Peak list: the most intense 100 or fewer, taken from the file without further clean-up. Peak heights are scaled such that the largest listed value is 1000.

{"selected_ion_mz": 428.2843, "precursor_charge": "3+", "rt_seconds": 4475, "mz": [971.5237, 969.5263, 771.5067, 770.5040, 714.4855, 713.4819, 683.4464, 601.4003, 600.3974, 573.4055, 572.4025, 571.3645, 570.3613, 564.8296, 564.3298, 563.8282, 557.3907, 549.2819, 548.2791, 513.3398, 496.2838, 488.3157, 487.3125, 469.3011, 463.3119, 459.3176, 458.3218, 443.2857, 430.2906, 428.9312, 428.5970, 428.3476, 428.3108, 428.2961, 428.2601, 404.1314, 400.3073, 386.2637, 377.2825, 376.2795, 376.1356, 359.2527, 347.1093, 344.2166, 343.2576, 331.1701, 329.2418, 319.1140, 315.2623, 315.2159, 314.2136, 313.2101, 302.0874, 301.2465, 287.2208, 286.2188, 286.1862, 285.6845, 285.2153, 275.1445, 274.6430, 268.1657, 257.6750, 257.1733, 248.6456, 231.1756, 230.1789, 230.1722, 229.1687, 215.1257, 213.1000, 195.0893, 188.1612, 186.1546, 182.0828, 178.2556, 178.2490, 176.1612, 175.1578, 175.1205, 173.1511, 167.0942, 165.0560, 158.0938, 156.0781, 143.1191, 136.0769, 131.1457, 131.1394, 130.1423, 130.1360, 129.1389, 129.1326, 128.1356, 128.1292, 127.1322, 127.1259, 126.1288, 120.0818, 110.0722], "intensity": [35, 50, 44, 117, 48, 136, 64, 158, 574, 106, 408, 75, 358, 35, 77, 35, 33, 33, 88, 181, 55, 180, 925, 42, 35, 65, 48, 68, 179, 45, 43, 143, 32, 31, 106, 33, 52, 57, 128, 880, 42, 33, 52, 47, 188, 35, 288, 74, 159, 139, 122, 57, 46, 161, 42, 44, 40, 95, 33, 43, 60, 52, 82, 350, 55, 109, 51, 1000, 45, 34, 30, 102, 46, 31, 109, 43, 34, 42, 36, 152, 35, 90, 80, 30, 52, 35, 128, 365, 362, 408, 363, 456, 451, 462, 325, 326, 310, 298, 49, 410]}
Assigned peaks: 376.28 y1, 513.34 y2, 257.17 y2^2, 570.36 y3, 285.68 y3^2, 683.45 y4, 329.24 b1, 430.29 b2, 487.31 b3, 600.40 b4, 713.48 b5, 770.50 b6, 359.25 y1-NH3, 469.30 b3-H2O, 301.25 a1, 459.32 a3, 572.40 a4, 167.09 internal-GH-CO, 195.09 internal-GH, 110.07 imm(H), 230.17 tag ion, 126.13 reporter ion, 127.13 reporter ion, 127.13 reporter ion, 128.13 reporter ion, 128.14 reporter ion, 129.13 reporter ion, 129.14 reporter ion, 130.14 reporter ion, 130.14 reporter ion, 131.14 reporter ion, 131.15 reporter ion, 231.18 tag ion 13C, 257.68 y2^2 13C, 286.19 y3^2 13C, 377.28 y1 13C, 488.32 b3 13C, 571.36 y3 13C, 573.41 a4 13C, 601.40 b4 13C, 714.49 b5 13C, 771.51 b6 13C
Peptide call: [+229.1629]-VTGLLGHK[+229.1629]
Estimated confidence: 0.99
Calculated mass: 1281.8175 Da | Measured neutral mass: 1281.831 Da | Stretches of unproven order: none

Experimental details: Organism of origin: Desulfitobacterium hafniense DCB-2. Sample details: strain: DCB-2; material: cells; extract: OFF-Gel peptide fraction; fraction: 12. The proteins were cleaved with trypsin. How were the spectra acquired? On Orbitrap Fusion Lumos, using HCD.